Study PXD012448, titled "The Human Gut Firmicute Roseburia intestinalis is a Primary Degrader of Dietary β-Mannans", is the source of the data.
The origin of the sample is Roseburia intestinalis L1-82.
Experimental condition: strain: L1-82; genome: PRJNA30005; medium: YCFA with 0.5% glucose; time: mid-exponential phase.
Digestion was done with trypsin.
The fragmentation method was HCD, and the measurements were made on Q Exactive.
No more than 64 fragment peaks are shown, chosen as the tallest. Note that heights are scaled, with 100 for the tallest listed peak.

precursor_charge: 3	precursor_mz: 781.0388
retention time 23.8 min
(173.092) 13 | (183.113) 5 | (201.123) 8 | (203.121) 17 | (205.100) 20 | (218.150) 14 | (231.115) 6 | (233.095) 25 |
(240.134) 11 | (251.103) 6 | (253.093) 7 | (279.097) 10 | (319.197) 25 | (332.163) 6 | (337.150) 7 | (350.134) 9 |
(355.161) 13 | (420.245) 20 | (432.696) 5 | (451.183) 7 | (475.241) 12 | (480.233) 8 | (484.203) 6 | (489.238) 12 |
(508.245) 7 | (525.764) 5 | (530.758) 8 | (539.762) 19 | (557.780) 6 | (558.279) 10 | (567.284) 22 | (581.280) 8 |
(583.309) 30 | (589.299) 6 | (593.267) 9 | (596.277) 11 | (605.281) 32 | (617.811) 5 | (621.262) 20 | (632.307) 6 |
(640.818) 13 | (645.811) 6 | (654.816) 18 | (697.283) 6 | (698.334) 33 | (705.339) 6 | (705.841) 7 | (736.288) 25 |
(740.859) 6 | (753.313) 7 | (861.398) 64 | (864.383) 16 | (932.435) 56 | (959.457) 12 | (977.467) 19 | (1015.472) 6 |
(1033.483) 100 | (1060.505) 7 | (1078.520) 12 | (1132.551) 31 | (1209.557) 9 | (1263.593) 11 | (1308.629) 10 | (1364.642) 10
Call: (pyro)-QKDEHDKITMVTAYDYTTAK
Est. probability: 99%
Monoisotopic mass: 2340.0944 Da; Mass error: +0.1 ppm; Bond coverage: 17 of 19; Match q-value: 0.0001; Protein match: 3-methyl-2-oxobutanoate hydroxymethyltransferase (panB, C7GCJ1); Position in protein: 13-32; Protein's organism: Roseburia intestinalis
Fragment matches: y2 218.150, y3 319.197, y4 420.245, y5 583.309, y6 698.334, y7 861.398, y8 932.435, y9 1033.483, y10 1132.551, y11 1263.593, y12 1364.642, b2 240.134, b3 355.161, b4 484.203, b5 621.262, b6 736.288, b7 864.383, b7++ 432.696, b8 977.467, b8++ 489.238, b9 1078.520, b9++ 539.762, b10 1209.557, b10++ 605.281, b11 1308.629, b11++ 654.816, b12++ 705.339, b13++ 740.859, y2-NH3 201.123, y9-H2O 1015.472, y9-H2O++ 508.245, y10-H2O++ 557.780, b3-H2O 337.150, b8-H2O 959.457, b8-H2O++ 480.233, b9-H2O 1060.505, b9-H2O++ 530.758, b10-H2O++ 596.277, b11-H2O++ 645.811, a5 593.267, internal-TA 173.092, internal-MV-CO 203.121, internal-TM-CO 205.100, internal-MV 231.115, internal-TM 233.095, internal-YD-CO 251.103, internal-HD 253.093, internal-YD 279.097, internal-TMV 332.163, internal-AYD 350.134, internal-TAYD 451.183, b12++ isotope 705.841